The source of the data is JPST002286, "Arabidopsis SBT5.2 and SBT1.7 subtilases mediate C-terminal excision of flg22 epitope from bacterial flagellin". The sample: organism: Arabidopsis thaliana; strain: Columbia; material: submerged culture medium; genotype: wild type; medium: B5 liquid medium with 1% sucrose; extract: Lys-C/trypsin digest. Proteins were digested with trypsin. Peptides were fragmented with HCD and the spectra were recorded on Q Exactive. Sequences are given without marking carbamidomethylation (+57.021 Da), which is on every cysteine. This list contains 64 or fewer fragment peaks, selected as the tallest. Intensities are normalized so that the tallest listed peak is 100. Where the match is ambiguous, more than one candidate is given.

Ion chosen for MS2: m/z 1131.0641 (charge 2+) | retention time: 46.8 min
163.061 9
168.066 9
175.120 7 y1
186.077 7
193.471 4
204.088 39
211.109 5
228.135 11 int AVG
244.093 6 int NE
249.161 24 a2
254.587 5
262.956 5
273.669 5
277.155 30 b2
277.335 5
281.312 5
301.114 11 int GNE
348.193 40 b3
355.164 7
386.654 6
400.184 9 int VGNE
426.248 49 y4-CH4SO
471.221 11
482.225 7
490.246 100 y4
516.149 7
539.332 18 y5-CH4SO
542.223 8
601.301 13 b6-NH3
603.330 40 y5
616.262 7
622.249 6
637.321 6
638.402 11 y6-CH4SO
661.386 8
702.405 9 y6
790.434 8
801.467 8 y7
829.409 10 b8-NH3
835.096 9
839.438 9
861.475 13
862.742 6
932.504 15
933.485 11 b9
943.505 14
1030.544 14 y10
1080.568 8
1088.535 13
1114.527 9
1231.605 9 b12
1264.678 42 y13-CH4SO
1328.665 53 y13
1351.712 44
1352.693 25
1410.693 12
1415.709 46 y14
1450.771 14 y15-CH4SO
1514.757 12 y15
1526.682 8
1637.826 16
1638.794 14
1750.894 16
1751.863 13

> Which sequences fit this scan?
YIAVGNEVSPSNGGDVVLPAM(ox)R (99%)

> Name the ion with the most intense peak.
m/z 490.246: y4, the last 4 residues (PAMR), charge 1+.

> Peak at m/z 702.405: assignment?
For m/z 702.405, the assignment is y6: the last 6 residues (VLPAMR), charge 1+.